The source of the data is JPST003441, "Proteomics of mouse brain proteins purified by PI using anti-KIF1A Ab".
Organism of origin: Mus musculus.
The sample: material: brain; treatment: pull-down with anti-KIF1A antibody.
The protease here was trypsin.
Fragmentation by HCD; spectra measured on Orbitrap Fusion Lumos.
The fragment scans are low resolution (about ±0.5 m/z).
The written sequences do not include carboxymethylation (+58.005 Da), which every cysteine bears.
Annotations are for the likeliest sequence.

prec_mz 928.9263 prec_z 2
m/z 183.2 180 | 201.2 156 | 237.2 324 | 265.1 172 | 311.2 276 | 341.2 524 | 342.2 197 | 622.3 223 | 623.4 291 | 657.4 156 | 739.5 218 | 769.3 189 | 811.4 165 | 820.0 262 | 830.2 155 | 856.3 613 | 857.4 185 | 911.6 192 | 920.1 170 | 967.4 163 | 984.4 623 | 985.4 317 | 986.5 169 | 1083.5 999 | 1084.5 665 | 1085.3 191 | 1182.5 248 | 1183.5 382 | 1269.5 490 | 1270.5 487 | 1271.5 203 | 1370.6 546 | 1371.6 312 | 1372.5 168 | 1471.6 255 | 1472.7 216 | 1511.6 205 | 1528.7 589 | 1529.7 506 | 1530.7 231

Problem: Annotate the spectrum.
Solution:
y5 622.3
y6 769.3
y7 856.3
y8 984.4
y9 1083.5
y10 1182.5
y11 1269.5
y12 1370.6
y13 1471.6
y14 1528.7
b2 201.2
y8-NH3 967.4
y14-NH3 1511.6
y15-H2O++ 820.0
b2-H2O 183.2
b3-H2O 311.2
b7-H2O 657.4
precursor-H2O++ 920.1
y7 iso1 857.4
y8 iso1 985.4
y9 iso1 1084.5
y11 iso1 1270.5
y12 iso1 1371.6
y13 iso1 1472.7
y14 iso1 1529.7

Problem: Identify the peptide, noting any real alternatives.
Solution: VTQGTTSVVQSFNRGDC (confidence 99%)

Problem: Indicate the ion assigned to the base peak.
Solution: The signal at m/z 1083.5 is annotated y9: the last 9 residues (VQSFNRGDC), charge 1+.